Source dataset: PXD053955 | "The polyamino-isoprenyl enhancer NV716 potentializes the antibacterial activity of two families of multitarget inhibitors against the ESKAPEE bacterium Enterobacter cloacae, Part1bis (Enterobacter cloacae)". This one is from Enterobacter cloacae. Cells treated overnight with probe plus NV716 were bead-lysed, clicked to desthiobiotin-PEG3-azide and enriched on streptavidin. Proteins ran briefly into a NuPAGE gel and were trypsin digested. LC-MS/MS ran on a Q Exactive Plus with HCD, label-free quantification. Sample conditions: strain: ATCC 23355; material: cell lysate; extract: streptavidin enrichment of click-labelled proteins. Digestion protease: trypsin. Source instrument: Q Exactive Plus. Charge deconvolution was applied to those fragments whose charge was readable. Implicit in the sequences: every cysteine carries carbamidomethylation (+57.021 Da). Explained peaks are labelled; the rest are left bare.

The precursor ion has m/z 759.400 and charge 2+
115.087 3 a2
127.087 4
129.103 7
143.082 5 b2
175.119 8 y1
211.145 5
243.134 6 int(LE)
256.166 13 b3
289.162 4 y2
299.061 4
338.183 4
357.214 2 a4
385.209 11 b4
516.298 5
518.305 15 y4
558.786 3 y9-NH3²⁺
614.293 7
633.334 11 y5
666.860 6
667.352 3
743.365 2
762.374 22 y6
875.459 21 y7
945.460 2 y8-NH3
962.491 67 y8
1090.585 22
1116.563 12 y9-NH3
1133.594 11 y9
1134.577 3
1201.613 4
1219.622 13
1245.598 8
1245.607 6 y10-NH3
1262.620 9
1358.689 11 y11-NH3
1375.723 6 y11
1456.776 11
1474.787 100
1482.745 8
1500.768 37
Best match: AALEK[+43.0058]SLEDTKNR
Match confidence: 90%
Molecular formula: C62H108N20O24 | Backbone bonds with an ion: 10 of 12 | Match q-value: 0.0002 | Precursor neutral mass: 1516.785 Da